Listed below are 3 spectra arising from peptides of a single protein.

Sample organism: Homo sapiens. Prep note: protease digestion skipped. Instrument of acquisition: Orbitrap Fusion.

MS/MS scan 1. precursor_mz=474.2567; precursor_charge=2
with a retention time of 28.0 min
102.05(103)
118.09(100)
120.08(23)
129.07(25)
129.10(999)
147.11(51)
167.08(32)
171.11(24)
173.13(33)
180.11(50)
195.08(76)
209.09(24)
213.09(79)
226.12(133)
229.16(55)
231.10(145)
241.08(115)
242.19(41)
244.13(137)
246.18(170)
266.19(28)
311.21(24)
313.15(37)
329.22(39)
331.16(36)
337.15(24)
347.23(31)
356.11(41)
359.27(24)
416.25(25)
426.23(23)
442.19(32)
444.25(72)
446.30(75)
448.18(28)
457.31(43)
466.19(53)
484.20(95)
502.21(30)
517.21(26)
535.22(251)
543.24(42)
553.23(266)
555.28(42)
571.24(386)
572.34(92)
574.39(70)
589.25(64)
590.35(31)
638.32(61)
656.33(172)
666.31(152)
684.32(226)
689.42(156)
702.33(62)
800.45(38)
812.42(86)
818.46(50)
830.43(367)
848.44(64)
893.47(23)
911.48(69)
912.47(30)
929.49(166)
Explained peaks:
- a1, 102.05
- y1, 118.09
- y2-NH3, 229.16
- a2, 231.10
- b2-H2O, 241.08
- y2, 246.18
- KSL-H2O internal, 311.21
- DKS-H2O internal, 313.15
- KSL internal, 329.22
- DKS internal, 331.16
- b3-H2O, 356.11
- y3, 359.27
- DKSL internal, 444.25
- y4, 446.30
- KSLK internal, 457.31
- b4-H2O, 484.20
- b4, 502.21
- b5-H2O, 571.24
- y5, 574.39
- b5, 589.25
- b6-H2O, 684.32
- y6, 689.42
- b6, 702.33
- y7-H2O, 800.45
- b7-H2O, 812.42
- y7, 818.46
- b7, 830.43
Assignment: EEDKSLKV (confidence 0.99)

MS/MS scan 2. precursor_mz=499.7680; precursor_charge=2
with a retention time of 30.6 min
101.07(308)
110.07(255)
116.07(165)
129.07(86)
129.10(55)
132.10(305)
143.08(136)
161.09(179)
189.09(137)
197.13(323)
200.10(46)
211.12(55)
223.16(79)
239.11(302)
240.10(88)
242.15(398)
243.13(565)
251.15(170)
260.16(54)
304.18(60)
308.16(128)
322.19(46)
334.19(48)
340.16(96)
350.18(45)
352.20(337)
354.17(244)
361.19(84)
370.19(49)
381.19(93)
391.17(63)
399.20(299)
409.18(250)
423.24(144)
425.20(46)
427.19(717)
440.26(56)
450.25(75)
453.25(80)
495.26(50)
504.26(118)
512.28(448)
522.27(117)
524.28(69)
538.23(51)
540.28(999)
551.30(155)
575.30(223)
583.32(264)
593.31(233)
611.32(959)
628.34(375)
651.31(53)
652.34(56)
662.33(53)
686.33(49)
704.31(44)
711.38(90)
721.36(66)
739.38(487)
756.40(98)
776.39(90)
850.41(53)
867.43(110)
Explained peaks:
- imm(H), 110.07
- y1, 132.10
- a2, 161.09
- b2, 189.09
- AQ internal, 200.10
- TH-CO internal, 211.12
- HL-CO internal, 223.16
- TH internal, 239.11
- y2-H2O, 242.15
- y2-NH3, 243.13
- HL internal, 251.15
- y2, 260.16
- HLA internal, 322.19
- THL-H2O internal, 334.19
- TTH internal, 340.16
- THL internal, 352.20
- b7-H2O(2+), 361.19
- b7(2+), 370.19
- a4, 399.20
- b4-H2O, 409.18
- THLA internal, 423.24
- b4, 427.19
- HLAQ internal, 450.25
- TTHL internal, 453.25
- a5, 512.28
- b5-H2O, 522.27
- b5, 540.28
- a6, 583.32
- b6-H2O, 593.31
- b6, 611.32
- a7, 711.38
- b7-H2O, 721.36
- b7, 739.38
- b8-NH3, 850.41
- b8, 867.43
Assignment: STTHLAQQL (confidence 0.99)

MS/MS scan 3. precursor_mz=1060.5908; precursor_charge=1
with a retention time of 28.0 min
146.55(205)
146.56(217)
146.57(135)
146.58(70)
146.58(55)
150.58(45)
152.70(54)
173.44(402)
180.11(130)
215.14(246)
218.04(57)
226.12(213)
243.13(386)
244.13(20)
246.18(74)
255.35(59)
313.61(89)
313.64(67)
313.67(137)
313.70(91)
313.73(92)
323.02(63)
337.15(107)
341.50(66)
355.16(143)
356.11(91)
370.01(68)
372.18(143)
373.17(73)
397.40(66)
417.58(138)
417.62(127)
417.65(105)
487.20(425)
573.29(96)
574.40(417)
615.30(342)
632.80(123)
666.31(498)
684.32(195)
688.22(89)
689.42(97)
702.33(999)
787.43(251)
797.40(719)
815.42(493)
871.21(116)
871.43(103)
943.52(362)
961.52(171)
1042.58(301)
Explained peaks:
- a2, 215.14
- b2, 243.13
- DK internal, 244.13
- y2, 246.18
- EDK-H2O internal, 355.16
- b3, 372.18
- EDK internal, 373.17
- b4, 487.20
- y5, 574.40
- b5, 615.30
- b6-H2O, 684.32
- y6, 689.42
- b6, 702.33
- a7, 787.43
- b7-H2O, 797.40
- b7, 815.42
- b8, 943.52
- p-H2O, 1042.58
Assignment: LEEDKSLKV (confidence 0.99)

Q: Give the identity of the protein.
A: Anillin (ANLN, Q9NQW6).

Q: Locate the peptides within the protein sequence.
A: STTHLAQQL (419-427), LEEDKSLKV (526-534), EEDKSLKV (527-534).

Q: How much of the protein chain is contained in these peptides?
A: 2% of the sequence (18 out of 1124 residues).